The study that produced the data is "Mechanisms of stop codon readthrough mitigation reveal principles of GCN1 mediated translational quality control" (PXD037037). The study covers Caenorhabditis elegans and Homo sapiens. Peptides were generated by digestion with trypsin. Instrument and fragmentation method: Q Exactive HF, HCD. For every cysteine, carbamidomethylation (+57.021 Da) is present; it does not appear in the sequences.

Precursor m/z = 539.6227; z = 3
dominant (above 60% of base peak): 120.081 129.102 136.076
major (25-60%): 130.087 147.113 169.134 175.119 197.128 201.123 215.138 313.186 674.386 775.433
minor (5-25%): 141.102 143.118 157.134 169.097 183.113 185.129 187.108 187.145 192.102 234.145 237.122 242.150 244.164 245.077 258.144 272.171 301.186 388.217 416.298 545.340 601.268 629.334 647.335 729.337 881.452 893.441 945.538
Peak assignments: y1-H2O 129.102, y1-NH3 130.087, y1 147.113, AGL internal 242.150, b2 258.144, y6^2 388.217, y3 416.298, y4 545.340, y5 674.386, b7 729.337, y6 775.433, y8 945.538
Best candidate: KEDEVAGLTEEIRK (prob. 99%)
Modifications: none
Formula: C68H117N19O26
Mass error: +2.8 ppm
Bond coverage: 8 of 13
From protein: Mitochondrial proton/calcium exchanger protein (letm-1, Q9XVM0)
Precursor neutral mass: 1615.846 Da
Stretches of unproven order: K1-E2, D3-A6, I12-R13